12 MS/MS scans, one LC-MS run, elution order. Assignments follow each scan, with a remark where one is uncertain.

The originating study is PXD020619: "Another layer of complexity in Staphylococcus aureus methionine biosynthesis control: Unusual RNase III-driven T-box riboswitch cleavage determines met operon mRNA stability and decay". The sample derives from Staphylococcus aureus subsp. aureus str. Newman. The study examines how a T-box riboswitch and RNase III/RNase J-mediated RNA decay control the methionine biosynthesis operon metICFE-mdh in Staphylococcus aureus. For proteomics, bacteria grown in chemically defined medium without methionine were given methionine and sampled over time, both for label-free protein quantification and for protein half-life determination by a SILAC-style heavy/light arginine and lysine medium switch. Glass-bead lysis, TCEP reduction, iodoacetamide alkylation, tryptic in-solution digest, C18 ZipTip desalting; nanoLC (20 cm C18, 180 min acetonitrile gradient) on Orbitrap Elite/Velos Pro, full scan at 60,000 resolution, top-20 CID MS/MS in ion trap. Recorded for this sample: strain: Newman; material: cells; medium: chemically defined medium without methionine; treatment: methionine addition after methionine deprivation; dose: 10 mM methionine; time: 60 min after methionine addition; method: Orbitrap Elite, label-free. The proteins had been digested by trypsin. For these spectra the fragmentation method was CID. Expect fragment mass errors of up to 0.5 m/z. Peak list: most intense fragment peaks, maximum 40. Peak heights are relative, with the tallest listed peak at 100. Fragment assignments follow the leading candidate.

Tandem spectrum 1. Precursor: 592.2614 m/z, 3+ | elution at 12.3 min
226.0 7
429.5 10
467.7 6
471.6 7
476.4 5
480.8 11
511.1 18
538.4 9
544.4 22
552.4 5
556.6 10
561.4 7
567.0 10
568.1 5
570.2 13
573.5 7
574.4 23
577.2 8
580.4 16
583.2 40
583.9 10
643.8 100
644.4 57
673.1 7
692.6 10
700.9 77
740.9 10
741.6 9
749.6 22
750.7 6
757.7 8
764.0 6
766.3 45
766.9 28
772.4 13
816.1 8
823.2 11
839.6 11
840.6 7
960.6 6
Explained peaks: y8 (823.2); y9 +H (960.6); y9^2 (480.8); y10^2 +D (538.4); y12^2 +PN (643.8); y13^2 +N (700.9); y14^2 +M (766.3); y15^2 +V (816.1); y15^3 (544.4); y16^3 +S (573.5); b15^2 (772.4); y9-H2O^2 (471.6); b3-H2O (226.0)
Candidate peptides:
- GSVMNPNDHPH[Carbamidomethyl]GGGEGR (low, 50%)
- GSVMNPNDH[Carbamidomethyl]PHGGGEGR (very low, 15%)
- GSVMNPNDHPHGGGE[Carbamidomethyl]GR (very low, 10%)
The site of the modification is ambiguous.
Neutral mass: 1773.762 Da

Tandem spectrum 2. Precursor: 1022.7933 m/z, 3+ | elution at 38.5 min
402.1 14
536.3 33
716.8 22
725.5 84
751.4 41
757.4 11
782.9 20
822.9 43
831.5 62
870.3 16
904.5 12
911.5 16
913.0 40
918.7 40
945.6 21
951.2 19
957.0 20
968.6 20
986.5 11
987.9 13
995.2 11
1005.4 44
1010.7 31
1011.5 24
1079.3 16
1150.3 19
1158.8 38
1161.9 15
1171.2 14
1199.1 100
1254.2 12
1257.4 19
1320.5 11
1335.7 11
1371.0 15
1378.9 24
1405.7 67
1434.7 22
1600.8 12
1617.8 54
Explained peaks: y4 (536.3); y6 +SQ (751.4); y11 (1335.7); y12^2 +N (725.5); y13^2 +N[Deamidated] (782.9); y14^2 +P (831.5); y15^2 +Y (913.0); y21^2 (1199.1); y23^2 +NQ (1320.5); y24^3 +N (918.7); y25^2 +D (1434.7); y25^3 (957.0); b11 (1079.3); b13 +YY (1405.7); b15 +PN[Deamidated] (1617.8); b21^2 (1158.8); y22-H2O^2 (1254.2); b23-H2O^2 (1257.4)
Candidate peptides:
- VVDNNQGGGTHYYPN[Deamidated]NHGKFDSQPEYK (low, 50%)
- VVDNNQGGGTHYYPNN[Deamidated]HGKFDSQPEYK (low, 40%)
The site of the modification is ambiguous.
Neutral mass: 3065.358 Da

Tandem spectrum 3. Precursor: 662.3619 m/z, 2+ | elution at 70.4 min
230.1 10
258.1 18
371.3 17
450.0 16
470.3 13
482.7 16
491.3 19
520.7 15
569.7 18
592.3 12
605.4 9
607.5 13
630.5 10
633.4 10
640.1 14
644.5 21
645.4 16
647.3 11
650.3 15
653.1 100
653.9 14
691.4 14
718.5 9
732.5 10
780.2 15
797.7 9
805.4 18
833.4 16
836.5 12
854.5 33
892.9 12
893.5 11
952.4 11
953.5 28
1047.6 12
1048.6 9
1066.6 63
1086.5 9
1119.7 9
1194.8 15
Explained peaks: y4 (491.3); y5 +T (592.3); y6 +V (691.4); y7 +Y (854.5); y8 +V (953.5); y9 +I (1066.6); b2 +[Carbamidomethyl]-TV (258.1); b3 +I (371.3); b4 +V (470.3); b5 +Y (633.4); b6 +V (732.5); b7 +T (833.4); a2 (230.1); prec-H2O^2 (653.1)
Candidate peptides:
- [Carbamidomethyl]-TVIVYVTDTQK (moderate, 70%)
Neutral mass: 1322.709 Da

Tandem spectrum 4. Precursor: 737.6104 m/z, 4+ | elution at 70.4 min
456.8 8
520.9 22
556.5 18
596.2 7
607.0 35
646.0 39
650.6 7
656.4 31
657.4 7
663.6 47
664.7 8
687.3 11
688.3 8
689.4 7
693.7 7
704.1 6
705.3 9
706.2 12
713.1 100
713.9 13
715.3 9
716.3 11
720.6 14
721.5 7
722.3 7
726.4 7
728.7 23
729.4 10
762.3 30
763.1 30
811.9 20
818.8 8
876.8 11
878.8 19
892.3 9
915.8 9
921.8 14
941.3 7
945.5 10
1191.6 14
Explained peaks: nothing assigned
Candidate peptides: none found
Neutral mass: 2946.412 Da

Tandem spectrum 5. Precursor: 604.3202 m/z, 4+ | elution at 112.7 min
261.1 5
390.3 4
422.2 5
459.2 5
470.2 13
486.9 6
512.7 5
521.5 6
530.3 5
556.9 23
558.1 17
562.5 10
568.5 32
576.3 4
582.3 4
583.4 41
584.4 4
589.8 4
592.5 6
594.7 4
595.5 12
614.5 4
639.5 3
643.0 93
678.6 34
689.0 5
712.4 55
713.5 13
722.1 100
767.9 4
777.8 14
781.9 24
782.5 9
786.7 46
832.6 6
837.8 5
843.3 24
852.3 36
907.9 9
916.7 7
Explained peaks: y11^2 (614.5); y12^2 +G (643.0); y13^2 +A (678.6); y14^2 +S (722.1); y15^2 +E (786.7); y16^2 +M (852.3); y16^3 (568.5); y17^2 +E[Dehydrated] (907.9); b7 (712.4); b8 +M (843.3); y16-H2O^3 (562.5); b5-H2O (470.2); b6-H2O (583.4); b11-H2O^2 (556.9); y15-H2O^2 or y15-NH3^2 (777.8); b6-H2O iso1 (584.4); b7 iso1 (713.5)
Candidate peptides:
- M[Oxidation]GILGIE[Dehydrated]MESAGLYLNAIHAGKK (very low, 30%)
Neutral mass: 2413.252 Da

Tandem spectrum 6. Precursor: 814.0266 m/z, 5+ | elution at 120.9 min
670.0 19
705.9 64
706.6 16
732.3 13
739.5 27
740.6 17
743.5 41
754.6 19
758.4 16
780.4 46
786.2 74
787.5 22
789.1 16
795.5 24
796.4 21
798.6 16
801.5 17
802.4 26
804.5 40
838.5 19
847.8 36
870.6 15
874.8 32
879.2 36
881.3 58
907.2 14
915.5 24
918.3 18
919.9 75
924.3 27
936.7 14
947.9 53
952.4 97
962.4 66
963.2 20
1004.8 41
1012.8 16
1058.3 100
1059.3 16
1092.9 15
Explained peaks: y8 (838.5); y19^2 (1058.3); y19^3 (705.9); y20^3 +I (743.5); y21^3 +Q (786.2); y23^3 +LA (847.8); y24^3 +T (881.3); y26^3 +NE (962.4); y7 or b5 (739.5)
Candidate peptides:
- FIEYWTNKVNETLAQIPEEEHKDTVLVVSAHSLPK picked at isotope +1 (moderate, 70%)
- FIEYWTNKVN[Deamidated]ETLAQIPEEEHKDTVLVVSAHSLPK (very low, 5%)
- FIEYWTN[Deamidated]KVNETLAQIPEEEHKDTVLVVSAHSLPK (very low, 5%)
Either deamidation, or the instrument picked a heavier isotope.
Source protein: Coproporphyrin III ferrochelatase (cpfC, P64124)
Neutral mass: 4065.097 Da (M+1 peak)

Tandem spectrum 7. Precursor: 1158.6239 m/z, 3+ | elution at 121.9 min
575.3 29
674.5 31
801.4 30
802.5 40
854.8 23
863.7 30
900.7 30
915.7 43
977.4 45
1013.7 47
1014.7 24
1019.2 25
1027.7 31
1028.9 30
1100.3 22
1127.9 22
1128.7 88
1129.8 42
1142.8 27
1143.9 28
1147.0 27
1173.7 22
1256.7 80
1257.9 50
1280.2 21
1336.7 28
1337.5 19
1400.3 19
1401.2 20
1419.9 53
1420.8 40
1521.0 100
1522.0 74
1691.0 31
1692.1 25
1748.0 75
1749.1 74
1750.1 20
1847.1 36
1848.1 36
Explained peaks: y6 (674.5); y7 +Q (802.5); y8 +I (915.7); y10 +NL (1142.8); y22^2 (1173.7); b5 (575.3); b7 +PE (801.4); b8 +V (900.7); b9 +L (1013.7); b10 +D (1128.7); b11 +K (1256.7); b16^2 (863.7); b19^2 +GGI (977.4); b20^2 +T (1027.7); b24^2 (1280.2); b25^2 +I (1336.7); b16-H2O^2 (854.8); b21-H2O^2 (1100.3); b9 iso1 (1014.7); b10 iso1 (1129.8)
Candidate peptides:
- TSTERPEVLDKGTVIVGGITYN[Deamidated]NLIQSVELAR (low, 45%)
- TSTERPEVLDKGTVIVGGITYNN[Deamidated]LIQSVELAR (very low, 30%)
The site of the modification is ambiguous.
Neutral mass: 3472.850 Da

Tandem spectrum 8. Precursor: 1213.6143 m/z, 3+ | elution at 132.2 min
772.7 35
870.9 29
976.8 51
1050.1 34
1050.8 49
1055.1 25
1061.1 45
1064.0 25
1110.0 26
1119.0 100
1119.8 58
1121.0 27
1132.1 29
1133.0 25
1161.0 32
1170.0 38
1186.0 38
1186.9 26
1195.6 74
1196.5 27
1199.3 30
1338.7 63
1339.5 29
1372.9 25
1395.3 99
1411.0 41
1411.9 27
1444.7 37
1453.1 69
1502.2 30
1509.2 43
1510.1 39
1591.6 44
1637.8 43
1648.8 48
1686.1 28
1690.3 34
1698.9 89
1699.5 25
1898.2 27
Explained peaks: y7 (772.7); y11 (1186.0); y13 +PK (1411.0); y16^2 +DNT (870.9); y19^2 +FPD (1050.8); y23^2 (1338.7); y24^2 +L (1395.3); y25^2 +D (1453.1); y27^3 +YI (1061.1); y28^2 +D (1648.8); y29^2 +T (1698.9); b13 (1686.1); b15 +PD (1898.2); b17^2 +DN (1064.0); b17-H2O^2 or y27-H2O^3 (1055.1); y11 iso1 (1186.9); y13 iso1 (1411.9)
Candidate peptides:
- LQTDYIDLYYIHFPDDNTPKDQAVAALQELK picked at isotope +1 (high, 90%)
Modified residues: none
Matched intensity: 46%
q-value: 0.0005
Neutral mass: 3637.821 Da (M+1 peak)
Residues the ladder does not order: L1-Q2, Y5-I6, Y9-H12, P14-D15, D16-N17, P19-K20, D21-V24, A25-K31

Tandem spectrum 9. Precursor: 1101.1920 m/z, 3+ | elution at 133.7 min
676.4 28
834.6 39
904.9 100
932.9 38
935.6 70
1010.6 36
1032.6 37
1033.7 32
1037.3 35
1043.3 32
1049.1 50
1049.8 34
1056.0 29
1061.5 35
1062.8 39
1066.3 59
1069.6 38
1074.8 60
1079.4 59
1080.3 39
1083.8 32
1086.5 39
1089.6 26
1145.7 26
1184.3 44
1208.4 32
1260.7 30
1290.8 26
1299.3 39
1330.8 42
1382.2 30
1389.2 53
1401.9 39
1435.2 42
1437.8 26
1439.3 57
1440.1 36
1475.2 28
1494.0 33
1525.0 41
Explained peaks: y6 (676.4); y10 (1145.7); y12 +GQ (1330.8); y13 +Y (1494.0); y17^2 (932.9); y21^2 (1184.3); b8 (935.6); b11 +PEE (1290.8); b12 +F (1437.8); b13 +S (1525.0); b19^2 (1079.4); y9 or b9 (1032.6)
Candidate peptides:
- M[Oxidation]YVQLSNT[Dehydrated]PEEFSGNIYGQIQDLNQSLSK (very low, 15%)
- M[Oxidation]YVQLS[Dehydrated]NTPEEFSGNIYGQIQDLNQSLSK (very low, 15%)
The site of the modification is ambiguous.
Neutral mass: 3300.554 Da

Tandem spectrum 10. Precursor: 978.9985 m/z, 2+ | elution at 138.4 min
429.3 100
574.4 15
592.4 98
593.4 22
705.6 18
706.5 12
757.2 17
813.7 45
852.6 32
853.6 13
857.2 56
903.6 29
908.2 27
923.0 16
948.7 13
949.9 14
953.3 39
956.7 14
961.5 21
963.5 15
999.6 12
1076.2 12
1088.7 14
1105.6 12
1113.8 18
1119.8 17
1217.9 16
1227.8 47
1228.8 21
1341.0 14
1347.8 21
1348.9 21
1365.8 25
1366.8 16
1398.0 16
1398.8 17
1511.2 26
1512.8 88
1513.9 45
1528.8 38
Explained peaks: y4 (429.3); y5 +Y (592.4); y6 +I (705.6); y7 +F (852.6); y8 +F (999.6); y9 +N (1113.8); y10 +N (1227.8); y11 +L (1341.0); y12 +G (1398.0); y13 +N[Deamidated] (1512.8); y13^2 (757.2); y14^2 +L (813.7); y15^2 +S (857.2); b10 (1105.6); b12 +FI (1365.8); b13 +Y (1528.8); y5-H2O (574.4); b12-H2O (1347.8); y5 iso1 (593.4); y7 iso1 (853.6); y10 iso1 (1228.8); b12 iso1 (1366.8); y13 iso1 (1513.9)
Candidate peptides:
- IMSLN[Deamidated]GLNNFFIYPGQK (high, 95%)
Modified residues: deamidation on N5
Matched intensity: 71%
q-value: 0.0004
Neutral mass: 1955.982 Da
Residues the ladder does not order: I1-M2, P14-K17

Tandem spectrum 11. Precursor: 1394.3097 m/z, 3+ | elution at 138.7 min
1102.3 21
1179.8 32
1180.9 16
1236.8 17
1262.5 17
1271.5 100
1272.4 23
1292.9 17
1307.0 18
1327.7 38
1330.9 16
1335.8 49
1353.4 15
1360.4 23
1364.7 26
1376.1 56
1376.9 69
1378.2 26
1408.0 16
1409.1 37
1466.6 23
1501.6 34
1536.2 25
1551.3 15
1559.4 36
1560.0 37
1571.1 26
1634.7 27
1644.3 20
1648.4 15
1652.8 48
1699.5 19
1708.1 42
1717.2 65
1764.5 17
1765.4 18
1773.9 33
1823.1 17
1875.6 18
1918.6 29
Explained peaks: y10 (1179.8); y11 +L (1292.9); y12 +D (1408.0); y13 +Y (1571.1); y14 +H (1708.1); y15 +N[Deamidated] (1823.1); y22^2 (1271.5); y24^2 +GA (1335.8); y25^2 +F (1409.1); y28^2 +GED (1560.0); y29^2 +W (1652.8); y30^2 +E (1717.2); y31^2 +I (1773.9); b12 (1364.7); b27^2 (1501.6); y10 iso1 (1180.9)
Candidate peptides:
- AEGFDDIEWGEDFGAPHETAIAN[Deamidated]HYDLPVFITNYPTK (moderate, 80%)
Neutral mass: 4179.907 Da

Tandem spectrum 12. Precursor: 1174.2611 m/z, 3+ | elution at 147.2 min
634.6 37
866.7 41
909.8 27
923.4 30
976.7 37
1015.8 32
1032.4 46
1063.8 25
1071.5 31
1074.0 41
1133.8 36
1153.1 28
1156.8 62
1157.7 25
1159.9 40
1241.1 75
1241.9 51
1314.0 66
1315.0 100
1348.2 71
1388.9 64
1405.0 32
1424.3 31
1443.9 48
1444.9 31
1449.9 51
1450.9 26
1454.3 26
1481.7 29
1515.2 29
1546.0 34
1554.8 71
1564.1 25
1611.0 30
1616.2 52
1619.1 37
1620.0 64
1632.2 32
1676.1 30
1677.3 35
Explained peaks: y13 (1449.9); y15 +II (1676.1); b16^2 (866.7); b17^2 +L (923.4); b26^2 (1405.0); y13 iso1 (1450.9); y15 iso1 (1677.3)
Candidate peptides:
- GVEQFLAHTNATSLFDLIISTEADAYEKPNPK picked at isotope +1 (very low, 20%)
- GVEQFLAHTN[Deamidated]ATSLFDLIISTEADAYEKPNPK (very low, 15%)
- GVEQFLAHTNATSLFDLIISTEADAYEKPN[Deamidated]PK (very low, 10%)
Neutral mass: 3519.761 Da (M+1 peak)